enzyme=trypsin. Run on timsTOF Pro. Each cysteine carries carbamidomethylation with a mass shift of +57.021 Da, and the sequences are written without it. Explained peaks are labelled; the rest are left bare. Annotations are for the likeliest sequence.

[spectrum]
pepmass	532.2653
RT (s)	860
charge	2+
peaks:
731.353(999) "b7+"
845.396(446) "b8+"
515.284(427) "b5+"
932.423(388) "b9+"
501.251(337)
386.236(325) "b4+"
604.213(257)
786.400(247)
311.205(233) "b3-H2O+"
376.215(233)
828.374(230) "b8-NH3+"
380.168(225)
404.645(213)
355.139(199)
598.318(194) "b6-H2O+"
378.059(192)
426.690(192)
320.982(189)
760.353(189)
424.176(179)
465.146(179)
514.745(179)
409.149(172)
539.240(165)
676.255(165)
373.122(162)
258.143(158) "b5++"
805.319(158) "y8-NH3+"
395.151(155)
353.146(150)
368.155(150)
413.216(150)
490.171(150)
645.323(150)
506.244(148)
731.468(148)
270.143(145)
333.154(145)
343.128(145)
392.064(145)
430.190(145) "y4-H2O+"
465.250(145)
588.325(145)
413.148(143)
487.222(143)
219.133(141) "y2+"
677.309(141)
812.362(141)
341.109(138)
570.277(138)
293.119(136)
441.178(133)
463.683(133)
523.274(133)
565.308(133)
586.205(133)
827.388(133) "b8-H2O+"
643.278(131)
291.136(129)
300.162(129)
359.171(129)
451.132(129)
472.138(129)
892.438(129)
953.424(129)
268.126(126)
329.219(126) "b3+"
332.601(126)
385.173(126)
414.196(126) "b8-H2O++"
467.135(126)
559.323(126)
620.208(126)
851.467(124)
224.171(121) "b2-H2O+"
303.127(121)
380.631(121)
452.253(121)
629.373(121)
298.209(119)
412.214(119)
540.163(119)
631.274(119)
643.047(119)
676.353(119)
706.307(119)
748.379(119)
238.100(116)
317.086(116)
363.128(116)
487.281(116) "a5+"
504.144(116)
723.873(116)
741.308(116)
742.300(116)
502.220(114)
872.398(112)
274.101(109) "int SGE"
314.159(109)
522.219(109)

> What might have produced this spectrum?
KLSGETDNSI - 0.98

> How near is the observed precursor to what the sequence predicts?
By calculation the m/z is 532.2669, which means an error of -3.1 ppm.